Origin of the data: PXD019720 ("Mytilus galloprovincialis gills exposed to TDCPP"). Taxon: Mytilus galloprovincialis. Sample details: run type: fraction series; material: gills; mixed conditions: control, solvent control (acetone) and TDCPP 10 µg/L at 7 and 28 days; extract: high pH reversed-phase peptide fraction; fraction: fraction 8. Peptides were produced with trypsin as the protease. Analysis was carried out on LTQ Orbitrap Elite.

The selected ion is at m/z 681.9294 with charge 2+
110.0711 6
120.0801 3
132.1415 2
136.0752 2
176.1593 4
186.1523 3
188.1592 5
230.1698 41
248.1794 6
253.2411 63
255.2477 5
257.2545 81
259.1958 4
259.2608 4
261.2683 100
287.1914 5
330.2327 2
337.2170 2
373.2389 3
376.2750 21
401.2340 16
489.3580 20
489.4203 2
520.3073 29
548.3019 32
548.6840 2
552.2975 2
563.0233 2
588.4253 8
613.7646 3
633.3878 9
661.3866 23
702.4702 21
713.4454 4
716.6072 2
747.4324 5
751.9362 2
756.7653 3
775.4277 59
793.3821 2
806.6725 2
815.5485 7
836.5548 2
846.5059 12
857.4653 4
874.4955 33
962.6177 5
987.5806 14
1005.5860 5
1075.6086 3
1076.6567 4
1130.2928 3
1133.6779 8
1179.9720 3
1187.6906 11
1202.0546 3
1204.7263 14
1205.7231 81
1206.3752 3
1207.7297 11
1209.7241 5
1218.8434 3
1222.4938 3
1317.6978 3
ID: (tmt)-GNFINVLK(tmt) (prob. 0.99)
Modified residues: a TMT 6/10/11-plex tag on the N-terminus and a TMT 6/10/11-plex tag on K8
Elemental formula: C58[13C]8H109N13[15N]2O15
Theoretical neutral mass: 1361.8437 Da
Precursor error: +0.4 ppm
Matched intensity: 45%
Cleavages seen: 7 of 7
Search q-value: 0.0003
From protein: Solute carrier family 25 (Mitochondrial phosphate transporter), member 23/24/25/41 (MGAL_10B016271, A0A8B6GJA5)
Organism: Mytilus galloprovincialis
Stretches of unproven order: none
Matched peaks:
- 120.0801: imm F
- 230.1698: cleaved tag
- 259.1958: a(1)
- 287.1914: b(1)
- 373.2389: a(2)
- 376.2750: y(1)
- 401.2340: b(2)
- 489.3580: y(2)
- 520.3073: a(3)
- 548.3019: b(3)
- 588.4253: y(3)
- 633.3878: a(4)
- 661.3866: b(4)
- 702.4702: y(4)
- 747.4324: a(5)
- 775.4277: b(5)
- 815.5485: y(5)
- 846.5059: a(6)
- 857.4653: b(6)-NH3
- 874.4955: b(6)
- 962.6177: y(6)
- 987.5806: b(7)
- 1076.6567: y(7)